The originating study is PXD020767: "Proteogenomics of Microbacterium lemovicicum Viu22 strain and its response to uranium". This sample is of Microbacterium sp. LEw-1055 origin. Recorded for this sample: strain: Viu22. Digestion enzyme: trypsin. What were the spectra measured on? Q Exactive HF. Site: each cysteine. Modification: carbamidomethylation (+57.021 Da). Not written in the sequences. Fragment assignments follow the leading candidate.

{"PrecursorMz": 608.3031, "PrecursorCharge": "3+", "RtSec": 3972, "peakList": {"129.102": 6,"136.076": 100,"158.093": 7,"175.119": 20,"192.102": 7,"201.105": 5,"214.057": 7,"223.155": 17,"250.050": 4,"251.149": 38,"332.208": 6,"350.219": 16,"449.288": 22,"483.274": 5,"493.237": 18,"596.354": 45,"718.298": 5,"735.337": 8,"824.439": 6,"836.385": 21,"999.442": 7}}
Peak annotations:
175.12: y(1) +R
493.24: y(5)
735.34: y(7) +QN
836.39: y(8) +T
999.44: y(9) +Y
251.15: b(2) +HL
350.22: b(3) +V
449.29: b(4) +V
596.35: b(5) +F
824.44: b(7) +PM
158.09: y(1)-NH3
332.21: b(3)-H2O
223.16: a(2)
136.08: imm(Y)
Call: HLVVFPMYTQNGSSSR - near certain
Molecular formula: C80H123N23O24S; Precursor error: +2.3 ppm; Bond coverage: 9 of 15; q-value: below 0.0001; Neutral mass: 1821.887 Da